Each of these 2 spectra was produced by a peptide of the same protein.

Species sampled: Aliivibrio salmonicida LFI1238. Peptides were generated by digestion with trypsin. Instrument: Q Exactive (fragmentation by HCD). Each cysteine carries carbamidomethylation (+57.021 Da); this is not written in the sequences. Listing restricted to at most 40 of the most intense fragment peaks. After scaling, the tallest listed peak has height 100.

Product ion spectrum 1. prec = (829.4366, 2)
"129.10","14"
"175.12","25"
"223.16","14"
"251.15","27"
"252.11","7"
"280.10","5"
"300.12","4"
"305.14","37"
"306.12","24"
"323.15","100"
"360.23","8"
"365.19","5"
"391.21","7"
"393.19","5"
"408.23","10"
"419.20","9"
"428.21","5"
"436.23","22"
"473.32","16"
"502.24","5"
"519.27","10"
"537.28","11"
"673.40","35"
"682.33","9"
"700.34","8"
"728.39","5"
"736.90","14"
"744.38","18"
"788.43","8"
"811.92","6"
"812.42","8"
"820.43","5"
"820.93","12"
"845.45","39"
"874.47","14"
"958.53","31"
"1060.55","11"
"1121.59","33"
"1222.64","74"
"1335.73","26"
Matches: {"ANHLTYLGDAEIGKR": "99%"}
Peak annotations:
175.12 → y1 +R
360.23 → y3 +GK
473.32 → y4 +I
673.40 → y6 +AE
788.43 → y7 +D
845.45 → y8 +G
958.53 → y9 +L
1121.59 → y10 +Y
1222.64 → y11 +T
1335.73 → y12 +L
736.90 → y13++ +H
323.15 → b3 +ANH
436.23 → b4 +L
537.28 → b5 +T
700.34 → b6 +Y
305.14 → b3-H2O
306.12 → b3-NH3
419.20 → b4-NH3
519.27 → b5-H2O
682.33 → b6-H2O
408.23 → a4
820.43 → prec-H2O++
820.93 → prec-NH3++
223.16 → int. HL-CO
251.15 → int. HL
252.11 → int. NH
365.19 → int. NHL

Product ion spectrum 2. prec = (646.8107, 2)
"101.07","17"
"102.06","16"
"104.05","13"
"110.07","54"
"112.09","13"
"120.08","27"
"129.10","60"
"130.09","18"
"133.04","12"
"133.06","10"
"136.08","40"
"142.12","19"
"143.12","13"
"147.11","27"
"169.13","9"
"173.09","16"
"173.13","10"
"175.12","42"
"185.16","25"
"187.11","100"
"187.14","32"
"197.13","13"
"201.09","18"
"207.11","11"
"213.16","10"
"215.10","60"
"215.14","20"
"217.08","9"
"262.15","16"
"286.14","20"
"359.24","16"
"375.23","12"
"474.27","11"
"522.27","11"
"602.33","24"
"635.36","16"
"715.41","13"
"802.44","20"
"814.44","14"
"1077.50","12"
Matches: {"DVAENELM[Oxidation]ISR": "99%"}
Peak annotations:
175.12 → y1 +R
262.15 → y2 +S
375.23 → y3 +I
522.27 → y4 +M[Oxidation]
635.36 → y5 +L
215.10 → b2 +DV
286.14 → b3 +A
814.44 → y7-CH4SO
187.11 → a2
102.06 → E immonium
104.05 → M immonium
112.09 → R-NH3 immonium

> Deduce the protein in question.
Bifunctional protein GlmU (glmU, B6EHG2).

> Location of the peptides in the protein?
ANHLTYLGDAEIGKR (358-372), DVAENELMISR (427-437).

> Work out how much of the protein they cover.
A total of 26 of 452 residues (6%).